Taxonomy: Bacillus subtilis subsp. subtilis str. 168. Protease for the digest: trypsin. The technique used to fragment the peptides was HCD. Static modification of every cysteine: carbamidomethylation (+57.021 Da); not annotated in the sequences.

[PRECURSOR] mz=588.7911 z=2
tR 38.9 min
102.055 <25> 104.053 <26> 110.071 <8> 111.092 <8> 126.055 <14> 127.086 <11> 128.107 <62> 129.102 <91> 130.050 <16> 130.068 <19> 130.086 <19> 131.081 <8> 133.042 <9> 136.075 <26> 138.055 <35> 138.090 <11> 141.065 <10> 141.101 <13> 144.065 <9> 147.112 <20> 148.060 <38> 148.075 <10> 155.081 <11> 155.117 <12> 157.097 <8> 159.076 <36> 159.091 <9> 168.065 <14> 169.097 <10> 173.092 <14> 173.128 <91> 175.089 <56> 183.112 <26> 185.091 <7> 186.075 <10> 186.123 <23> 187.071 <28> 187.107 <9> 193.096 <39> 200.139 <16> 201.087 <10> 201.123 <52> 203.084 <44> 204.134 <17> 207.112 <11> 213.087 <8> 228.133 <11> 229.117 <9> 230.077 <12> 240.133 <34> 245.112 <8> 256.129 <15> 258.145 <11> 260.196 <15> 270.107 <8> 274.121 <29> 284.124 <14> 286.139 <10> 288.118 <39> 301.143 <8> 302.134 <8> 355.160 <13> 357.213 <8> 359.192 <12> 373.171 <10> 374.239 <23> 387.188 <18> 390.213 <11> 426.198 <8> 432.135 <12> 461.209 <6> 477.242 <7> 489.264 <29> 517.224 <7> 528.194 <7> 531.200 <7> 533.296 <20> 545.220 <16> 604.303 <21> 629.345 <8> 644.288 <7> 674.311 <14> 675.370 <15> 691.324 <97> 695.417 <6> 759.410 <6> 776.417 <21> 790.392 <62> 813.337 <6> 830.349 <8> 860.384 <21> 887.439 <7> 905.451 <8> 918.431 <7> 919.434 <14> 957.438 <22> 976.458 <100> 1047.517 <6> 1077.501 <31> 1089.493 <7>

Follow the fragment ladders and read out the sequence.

Taking the precursor at m/z 588.7911 with its charge of 2+, we get a neutral mass of 1175.568 Da.

In the y series, reading runs from the C-terminus and begins at water plus a proton (19.018):
y1 147.112: +128.094 = K
y2 260.196: +113.084 = L/I
y3 374.239: +114.043 = N
y4 489.264: +115.025 = D
y6 691.324: +202.060 = maybe A + M, or D + S; order not shown
y7 790.392: +99.068 = V
y8 919.434: +129.042 = E
y9 976.458: +57.024 = G
y10 1077.501: +101.043 = T
Delta mass, final y ion to intact peptide (MH+): 99.07 = V

We read the b series from the N-terminus, starting from a proton (1.007):
b2 201.123: +200.116 = maybe L/I + S, or T + V; order not shown
b3 258.145: +57.022 = G
b4 387.188: +129.043 = E

Sequence with mass gaps: VTGEV[202.060 Da]DNLK. L = Leu or Ile.

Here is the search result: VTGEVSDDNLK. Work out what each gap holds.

202.060 Da is SD, whose residues add up to 202.059.
The whole peptide comes to 1175.567 Da, against 1175.568 measured.

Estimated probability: 0.99
Ion assignments: 102.055: immonium E, 129.102: y1-H2O, 130.086: y1-NH3, 147.112: y1, 173.128: a2, 183.112: b2-H2O, 201.123: b2, 240.133: b3-H2O, 258.145: b3, 260.196: y2, 270.107: internal TGE-H2O, 284.124: internal VSD-H2O, 286.139: internal GEV, 288.118: internal TGE, 302.134: internal VSD, 357.213: y3-NH3, 359.192: a4, 373.171: internal GEVS, 374.239: y3, 387.188: b4, 432.135: internal SDDN, 489.264: y4, 691.324: y6, 790.392: y7, 919.434: y8, 976.458: y9, 1077.501: y10